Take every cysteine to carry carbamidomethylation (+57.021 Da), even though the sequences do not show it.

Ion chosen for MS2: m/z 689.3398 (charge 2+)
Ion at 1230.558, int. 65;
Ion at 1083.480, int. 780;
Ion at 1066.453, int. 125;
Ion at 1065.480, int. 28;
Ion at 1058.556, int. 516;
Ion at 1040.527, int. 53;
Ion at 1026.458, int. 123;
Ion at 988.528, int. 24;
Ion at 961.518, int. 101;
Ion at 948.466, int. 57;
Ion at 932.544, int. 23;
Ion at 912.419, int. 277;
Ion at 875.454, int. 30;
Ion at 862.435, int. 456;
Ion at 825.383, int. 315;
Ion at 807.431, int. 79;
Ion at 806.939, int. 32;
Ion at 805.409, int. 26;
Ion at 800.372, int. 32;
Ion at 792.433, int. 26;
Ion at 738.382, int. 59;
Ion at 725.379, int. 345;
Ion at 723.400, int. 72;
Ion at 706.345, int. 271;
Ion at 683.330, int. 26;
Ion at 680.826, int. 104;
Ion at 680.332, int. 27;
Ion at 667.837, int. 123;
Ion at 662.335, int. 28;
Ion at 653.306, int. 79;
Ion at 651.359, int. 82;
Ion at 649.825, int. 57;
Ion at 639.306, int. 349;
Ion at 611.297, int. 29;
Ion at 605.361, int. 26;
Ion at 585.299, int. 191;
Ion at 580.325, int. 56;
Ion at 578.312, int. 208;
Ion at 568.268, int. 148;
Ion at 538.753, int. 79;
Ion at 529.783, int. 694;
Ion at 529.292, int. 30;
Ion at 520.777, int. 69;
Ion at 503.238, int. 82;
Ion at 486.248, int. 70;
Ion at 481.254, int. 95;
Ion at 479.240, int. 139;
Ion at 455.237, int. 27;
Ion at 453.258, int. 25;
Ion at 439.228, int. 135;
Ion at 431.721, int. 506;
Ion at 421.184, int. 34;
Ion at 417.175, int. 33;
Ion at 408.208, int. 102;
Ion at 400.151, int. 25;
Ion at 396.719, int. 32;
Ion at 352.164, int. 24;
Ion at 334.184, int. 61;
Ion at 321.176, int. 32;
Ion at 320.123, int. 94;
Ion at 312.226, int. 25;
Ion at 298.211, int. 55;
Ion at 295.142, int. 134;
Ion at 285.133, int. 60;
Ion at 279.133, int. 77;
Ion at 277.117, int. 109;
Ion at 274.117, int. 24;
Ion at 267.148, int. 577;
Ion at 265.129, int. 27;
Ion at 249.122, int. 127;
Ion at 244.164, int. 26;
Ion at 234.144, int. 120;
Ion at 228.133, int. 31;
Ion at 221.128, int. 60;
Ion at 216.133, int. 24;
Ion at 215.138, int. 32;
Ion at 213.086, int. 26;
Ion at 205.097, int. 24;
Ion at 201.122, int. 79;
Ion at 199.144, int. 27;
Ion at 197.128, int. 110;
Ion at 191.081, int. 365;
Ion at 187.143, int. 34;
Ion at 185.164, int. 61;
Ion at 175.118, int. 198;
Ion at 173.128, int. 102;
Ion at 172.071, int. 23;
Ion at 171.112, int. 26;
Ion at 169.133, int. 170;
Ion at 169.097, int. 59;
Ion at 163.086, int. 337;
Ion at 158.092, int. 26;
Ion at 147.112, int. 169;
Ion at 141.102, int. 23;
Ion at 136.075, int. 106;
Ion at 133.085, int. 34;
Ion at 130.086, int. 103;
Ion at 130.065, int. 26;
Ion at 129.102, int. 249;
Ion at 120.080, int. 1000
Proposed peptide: [Carbamyl]-FEPVHFVASSSK
Estimated confidence: very strong
Molecular formula: C63H92N16O19
Calculated mass: 1376.6725 Da
Precursor mass error: -5.4 ppm
Bond coverage: 11 of 11
Precursor neutral mass: 1376.665 Da
Residues the ladder does not order: none
Ion assignments:
- Imm-F, 120.080
- y1-H2O, 129.102
- y1-NH3, 130.086
- y1, 147.112
- a1, 163.086
- internal PV-CO, 169.133
- internal VA, 171.112
- b1, 191.081
- internal PV, 197.128
- y2-H2O, 216.133
- y2, 234.144
- internal HF, 285.133
- b2, 320.123
- y3, 321.176
- internal PVH, 334.184
- y4, 408.208
- b3, 417.175
- y8++, 431.721
- internal HFVA, 455.237
- y5, 479.240
- y9++, 481.254
- y10-H2O++, 520.777
- y10++, 529.783
- y6, 578.312
- internal PVHFV, 580.325
- y11-H2O++, 585.299
- internal PVHFVA, 651.359
- b5, 653.306
- precursor-H2O++, 680.332
- precursor-NH3++, 680.826
- y7, 725.379
- b6, 800.372
- y8, 862.435
- y9, 961.518
- y10, 1058.556

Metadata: The analysed material came from Homo sapiens. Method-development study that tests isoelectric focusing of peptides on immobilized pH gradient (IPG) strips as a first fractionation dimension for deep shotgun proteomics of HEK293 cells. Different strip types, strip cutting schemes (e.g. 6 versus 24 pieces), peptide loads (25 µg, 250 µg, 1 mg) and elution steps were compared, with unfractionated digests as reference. Recorded for this sample: run type: fraction series; strain: HEK293; material: cells; dose: 1 mg peptide; fraction: 03. The protease here was trypsin. Fragmentation = HCD.